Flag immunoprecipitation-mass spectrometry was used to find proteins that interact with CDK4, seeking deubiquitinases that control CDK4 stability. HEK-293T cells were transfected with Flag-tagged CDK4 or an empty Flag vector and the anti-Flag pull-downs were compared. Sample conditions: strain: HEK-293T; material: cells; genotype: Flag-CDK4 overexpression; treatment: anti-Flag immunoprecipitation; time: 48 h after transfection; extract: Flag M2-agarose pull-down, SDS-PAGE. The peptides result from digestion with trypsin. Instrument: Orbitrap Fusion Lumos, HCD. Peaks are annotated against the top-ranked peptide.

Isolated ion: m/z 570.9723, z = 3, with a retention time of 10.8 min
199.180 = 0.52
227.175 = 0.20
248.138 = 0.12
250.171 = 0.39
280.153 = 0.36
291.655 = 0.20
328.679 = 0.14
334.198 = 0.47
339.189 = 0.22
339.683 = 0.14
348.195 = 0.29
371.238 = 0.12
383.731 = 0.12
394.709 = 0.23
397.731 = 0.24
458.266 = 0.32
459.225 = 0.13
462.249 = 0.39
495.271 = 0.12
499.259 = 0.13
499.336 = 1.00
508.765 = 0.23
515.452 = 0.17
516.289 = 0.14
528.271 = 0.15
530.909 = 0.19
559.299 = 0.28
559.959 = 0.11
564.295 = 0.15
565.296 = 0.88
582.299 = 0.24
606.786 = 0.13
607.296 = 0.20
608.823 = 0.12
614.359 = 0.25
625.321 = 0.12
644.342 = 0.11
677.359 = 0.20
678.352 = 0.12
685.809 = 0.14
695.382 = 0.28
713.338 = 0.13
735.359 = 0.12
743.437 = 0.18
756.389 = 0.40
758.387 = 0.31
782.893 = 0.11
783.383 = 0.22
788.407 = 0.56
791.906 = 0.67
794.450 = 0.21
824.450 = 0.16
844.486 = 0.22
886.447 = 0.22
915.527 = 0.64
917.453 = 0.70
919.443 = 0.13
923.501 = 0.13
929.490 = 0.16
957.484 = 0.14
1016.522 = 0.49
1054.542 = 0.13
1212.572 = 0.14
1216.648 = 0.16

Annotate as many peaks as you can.
499.336 y4; 250.171 y4++; 614.359 y5 +D; 788.407 y6 +C(pam); 394.709 y6++; 917.453 y7 +E; 459.225 y7++; 1016.522 y8 +V; 508.765 y8++; 565.296 y9++ +I; 1216.648 y10 +S; 608.823 y10++; 677.359 y11++ +H; 756.389 y13++ +SA; 791.906 y14++ +A; 528.271 y14+++; 495.271 b5; 248.138 b5++; 582.299 b6 +S; 291.655 b6++; 695.382 b7 +I; 348.195 b7++; 794.450 b8 +V; 397.731 b8++; 923.501 b9 +E; 462.249 b9++; 1212.572 b11 +C(pam)D; 606.786 b11++; 782.893 b14++ +PVR; 783.383 y14-NH3++; 564.295 b6-H2O; 678.352 b7-NH3; 339.189 b7-H2O++; 339.683 b7-NH3++

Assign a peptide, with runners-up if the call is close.
KASAHSIVEC(pam)DPVRK
Match probability: 90%